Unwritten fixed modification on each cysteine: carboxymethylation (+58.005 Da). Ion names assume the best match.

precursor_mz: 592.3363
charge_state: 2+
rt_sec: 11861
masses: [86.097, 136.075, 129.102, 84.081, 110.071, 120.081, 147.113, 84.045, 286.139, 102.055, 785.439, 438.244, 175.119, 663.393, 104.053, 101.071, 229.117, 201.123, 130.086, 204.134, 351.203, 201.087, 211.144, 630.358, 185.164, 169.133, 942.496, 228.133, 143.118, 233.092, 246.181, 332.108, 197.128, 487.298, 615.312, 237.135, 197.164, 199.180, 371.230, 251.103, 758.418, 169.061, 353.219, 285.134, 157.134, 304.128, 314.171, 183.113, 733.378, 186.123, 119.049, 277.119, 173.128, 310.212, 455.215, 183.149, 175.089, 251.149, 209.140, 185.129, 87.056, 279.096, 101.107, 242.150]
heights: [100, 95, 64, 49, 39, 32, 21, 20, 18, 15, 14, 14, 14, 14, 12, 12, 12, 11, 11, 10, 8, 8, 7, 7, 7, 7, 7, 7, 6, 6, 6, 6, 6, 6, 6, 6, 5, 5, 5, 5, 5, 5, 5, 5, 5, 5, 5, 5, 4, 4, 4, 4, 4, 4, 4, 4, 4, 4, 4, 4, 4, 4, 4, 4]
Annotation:
84.081: K-NH3 immonium
86.097: L/I immonium
101.107: a1
120.081: F immonium
129.102: y1-H2O
130.086: y1-NH3
136.075: Y immonium
147.113: y1
186.123: y2-H2O
204.134: y2
351.203: y3
615.312: y5
942.496: y8
Candidate sequences: {"KIDLVTYFGK": "65%"}
Precursor neutral mass: 1182.658 Da

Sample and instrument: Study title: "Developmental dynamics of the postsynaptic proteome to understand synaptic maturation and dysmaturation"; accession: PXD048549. Organisms in this study: Callithrix jacchus and Mus musculus. Recorded for this sample: health: normal; time: adult; extract: postsynaptic density fraction. Cleaved with trypsin. Note that the data were acquired on Q Exactive HF-X with HCD fragmentation.